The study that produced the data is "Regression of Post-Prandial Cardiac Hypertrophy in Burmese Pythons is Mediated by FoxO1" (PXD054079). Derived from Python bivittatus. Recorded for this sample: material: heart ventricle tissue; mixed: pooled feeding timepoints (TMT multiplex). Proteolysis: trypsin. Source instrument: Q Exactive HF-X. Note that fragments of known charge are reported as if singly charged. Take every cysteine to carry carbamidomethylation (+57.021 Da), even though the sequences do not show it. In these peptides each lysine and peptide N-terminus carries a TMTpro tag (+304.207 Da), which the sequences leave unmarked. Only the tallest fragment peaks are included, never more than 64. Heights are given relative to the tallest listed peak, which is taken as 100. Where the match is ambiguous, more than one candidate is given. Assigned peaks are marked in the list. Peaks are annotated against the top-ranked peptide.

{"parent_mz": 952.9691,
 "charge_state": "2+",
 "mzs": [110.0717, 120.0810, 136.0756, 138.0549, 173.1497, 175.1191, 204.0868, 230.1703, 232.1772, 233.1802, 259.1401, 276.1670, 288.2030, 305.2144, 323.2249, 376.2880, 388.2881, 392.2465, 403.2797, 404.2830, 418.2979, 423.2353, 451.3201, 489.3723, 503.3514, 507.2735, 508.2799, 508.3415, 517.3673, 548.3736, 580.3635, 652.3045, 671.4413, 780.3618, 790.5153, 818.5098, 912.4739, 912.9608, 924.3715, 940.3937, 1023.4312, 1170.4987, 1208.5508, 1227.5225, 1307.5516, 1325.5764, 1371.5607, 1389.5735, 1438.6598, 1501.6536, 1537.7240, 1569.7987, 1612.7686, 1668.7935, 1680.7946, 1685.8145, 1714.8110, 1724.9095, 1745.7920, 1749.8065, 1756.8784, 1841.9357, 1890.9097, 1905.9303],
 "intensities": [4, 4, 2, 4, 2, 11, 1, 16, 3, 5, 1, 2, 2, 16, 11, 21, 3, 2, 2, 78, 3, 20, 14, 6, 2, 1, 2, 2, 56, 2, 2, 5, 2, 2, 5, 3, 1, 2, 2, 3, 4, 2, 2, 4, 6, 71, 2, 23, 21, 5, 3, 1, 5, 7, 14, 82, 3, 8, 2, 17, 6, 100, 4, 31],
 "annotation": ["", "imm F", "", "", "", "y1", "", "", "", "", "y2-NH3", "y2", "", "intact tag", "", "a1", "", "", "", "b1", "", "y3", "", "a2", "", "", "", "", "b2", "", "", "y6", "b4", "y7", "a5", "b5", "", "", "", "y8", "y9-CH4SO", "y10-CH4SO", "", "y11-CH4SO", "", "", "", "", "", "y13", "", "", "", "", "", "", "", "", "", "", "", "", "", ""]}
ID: VIPGFM[Oxidation]CQGGDFTR (0.99)
Precursor error: -0.5 ppm
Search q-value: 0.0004
Organism: Python bivittatus
Order not shown by the fragments: P3-G4, G9-D11